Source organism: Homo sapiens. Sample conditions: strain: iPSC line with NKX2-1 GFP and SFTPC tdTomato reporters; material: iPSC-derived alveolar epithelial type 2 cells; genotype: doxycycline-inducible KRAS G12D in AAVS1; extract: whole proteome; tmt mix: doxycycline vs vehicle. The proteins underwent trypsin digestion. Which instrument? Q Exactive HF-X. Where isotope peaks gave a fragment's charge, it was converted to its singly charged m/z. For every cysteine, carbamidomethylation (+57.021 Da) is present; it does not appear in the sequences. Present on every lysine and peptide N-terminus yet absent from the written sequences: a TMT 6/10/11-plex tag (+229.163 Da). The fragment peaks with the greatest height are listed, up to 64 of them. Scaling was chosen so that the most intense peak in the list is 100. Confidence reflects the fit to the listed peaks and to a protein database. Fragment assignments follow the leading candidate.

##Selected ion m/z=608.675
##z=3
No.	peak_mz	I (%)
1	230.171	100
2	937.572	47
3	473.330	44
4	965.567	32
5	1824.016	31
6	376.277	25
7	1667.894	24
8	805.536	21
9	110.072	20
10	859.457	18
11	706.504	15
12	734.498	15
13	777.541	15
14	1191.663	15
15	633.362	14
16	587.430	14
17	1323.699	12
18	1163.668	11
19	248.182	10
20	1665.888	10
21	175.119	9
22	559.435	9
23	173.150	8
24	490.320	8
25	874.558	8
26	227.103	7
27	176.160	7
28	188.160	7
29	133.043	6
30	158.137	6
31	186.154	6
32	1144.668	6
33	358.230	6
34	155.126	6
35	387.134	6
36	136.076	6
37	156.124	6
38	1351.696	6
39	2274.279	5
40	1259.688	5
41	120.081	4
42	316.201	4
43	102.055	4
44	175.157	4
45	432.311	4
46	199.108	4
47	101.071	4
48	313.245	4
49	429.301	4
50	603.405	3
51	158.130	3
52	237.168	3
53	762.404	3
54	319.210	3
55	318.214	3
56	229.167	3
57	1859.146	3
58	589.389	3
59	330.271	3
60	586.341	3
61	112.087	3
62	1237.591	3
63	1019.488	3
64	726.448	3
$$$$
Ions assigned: 102.055 [immonium E], 120.081 [immonium F], 133.043 [immonium C(cam)], 230.171 [whole tag], 237.168 [y2++], 376.277 [y1], 387.134 [internal CPE], 473.330 [y2], 559.435 [a1], 587.430 [b1], 633.362 [y3], 706.504 [a2], 734.498 [b2], 762.404 [y4], 777.541 [a3], 805.536 [b3], 859.457 [y5], 937.572 [a4], 965.567 [b4], 1019.488 [y6], 1163.668 [a6], 1191.663 [b6], 1237.591 [y8], 1323.699 [a7], 1351.696 [b7], 1824.016 [precursor]
Proposed sequence: KFACPECPK, probability 99%
Explained intensity: 68% | Source protein: Transcription factor Sp1 (SP1, P08047) | Protein's organism: Homo sapiens | Observed mass: 1823.003 Da | Residues the ladder does not order: none